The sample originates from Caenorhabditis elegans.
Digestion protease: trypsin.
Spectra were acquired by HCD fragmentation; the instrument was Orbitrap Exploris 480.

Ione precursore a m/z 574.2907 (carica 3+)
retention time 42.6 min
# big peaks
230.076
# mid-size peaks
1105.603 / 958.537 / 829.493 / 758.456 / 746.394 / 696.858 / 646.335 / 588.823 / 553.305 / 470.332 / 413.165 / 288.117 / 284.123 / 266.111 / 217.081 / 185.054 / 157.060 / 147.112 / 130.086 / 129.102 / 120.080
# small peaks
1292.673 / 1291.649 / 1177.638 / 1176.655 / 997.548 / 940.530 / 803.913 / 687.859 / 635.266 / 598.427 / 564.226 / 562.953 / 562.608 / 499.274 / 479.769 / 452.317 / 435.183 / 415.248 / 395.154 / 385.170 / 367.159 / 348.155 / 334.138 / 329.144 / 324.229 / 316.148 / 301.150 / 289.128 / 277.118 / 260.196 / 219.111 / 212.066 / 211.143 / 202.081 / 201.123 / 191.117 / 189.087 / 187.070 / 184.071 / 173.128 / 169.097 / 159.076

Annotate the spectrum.
147.112,y1
260.196,y2
470.332,y4
598.427,y5
758.456,y6
829.493,y7
415.248,y7²⁺
958.537,y8
479.769,y8²⁺
1105.603,y9
553.305,y9²⁺
588.823,y10²⁺
646.335,y11²⁺
696.858,y12²⁺
746.394,y13²⁺
230.076,b2
329.144,b3
129.102,y1-H2O
130.086,y1-NH3
452.317,y4-H2O
940.530,y8-H2O
687.859,y12-H2O²⁺
212.066,b2-H2O
413.165,b4-NH3
202.081,a2
301.150,a3
159.076,int. DA-CO
173.128,int. VT-CO
187.070,int. DA
189.087,int. TD-CO
191.117,int. AF-CO
201.123,int. VT
211.143,int. PL
217.081,int. TD
219.111,int. AF
277.118,int. FE
288.117,int. TDA
316.148,int. VTD
324.229,int. PLL
334.138,int. DAF
348.155,int. AFE
435.183,int. TDAF
120.080,immonium F

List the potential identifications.
DNVTDAFEAC(+57.02)KPLLK
Posterior probability: 99%